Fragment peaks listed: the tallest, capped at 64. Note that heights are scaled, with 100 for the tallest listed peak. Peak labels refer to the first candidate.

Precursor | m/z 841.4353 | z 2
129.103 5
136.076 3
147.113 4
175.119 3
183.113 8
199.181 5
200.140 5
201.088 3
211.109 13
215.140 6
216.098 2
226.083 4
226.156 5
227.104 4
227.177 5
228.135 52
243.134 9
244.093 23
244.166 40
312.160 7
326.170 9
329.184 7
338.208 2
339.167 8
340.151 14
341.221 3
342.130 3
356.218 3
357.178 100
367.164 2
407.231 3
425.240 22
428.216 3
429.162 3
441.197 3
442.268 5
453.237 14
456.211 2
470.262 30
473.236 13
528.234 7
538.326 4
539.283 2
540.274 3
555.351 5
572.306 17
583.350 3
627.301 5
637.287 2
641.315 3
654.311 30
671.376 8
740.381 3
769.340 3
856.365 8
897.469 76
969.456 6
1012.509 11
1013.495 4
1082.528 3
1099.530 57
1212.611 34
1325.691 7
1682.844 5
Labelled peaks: {"y1": 147.113, "y2": 244.166, "y4": 473.236, "y5": 572.306, "y6": 671.376, "y8": 897.469, "y10": 1099.530, "y11": 1212.611, "y12": 1325.691, "b2": 228.135, "b3": 357.178, "b4": 470.262, "b5": 583.350, "y1-H2O": 129.103, "y2-H2O": 226.156, "y4-NH3": 456.211, "b2-NH3": 211.109, "b3-H2O": 339.167, "b3-NH3": 340.151, "b4-NH3": 453.237, "a2": 200.140, "a3": 329.184, "a4": 442.268, "a5": 555.351, "int(LL-CO)": 199.181, "int(EL-CO)": 215.140, "int(NE-CO)": 216.098, "int(NE-H2O)": 226.083, "int(PE)": 227.104, "int(LL)": 227.177, "int(EL)": 243.134, "int(NE)": 244.093, "int(PEV)": 326.170, "int(ELL-H2O)": 338.208, "int(DPE)": 342.130, "int(ELL)": 356.218, "int(PEVV)": 425.240, "int(VVND)": 428.216, "int(SDPE)": 429.162, "int(DPEV)": 441.197, "int(PEVVN)": 539.283, "int(PEVVND)": 654.311}
Matches:
* LNELLSDPEVVNDPK (confidence 0.99)
Mods: none
Formula: C73H120N18O27
Monoisotopic mass: 1680.8570 Da
Intensity explained: 87%
Bonds covered: 10 of 14
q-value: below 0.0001
Protein match: Peptide chain release factor 1 (prfA, P45872)
Measured neutral mass: 1680.856 Da

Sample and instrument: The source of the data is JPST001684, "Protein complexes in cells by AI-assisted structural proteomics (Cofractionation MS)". In terms of species, the sample is from Bacillus subtilis subsp. subtilis str. 168. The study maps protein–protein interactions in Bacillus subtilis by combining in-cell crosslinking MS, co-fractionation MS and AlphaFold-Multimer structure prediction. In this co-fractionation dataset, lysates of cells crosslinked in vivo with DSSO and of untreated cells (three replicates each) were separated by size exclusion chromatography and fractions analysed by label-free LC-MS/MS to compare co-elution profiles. Sample conditions: strain: 168. The sample was digested using trypsin. Spectrometer: Q Exactive.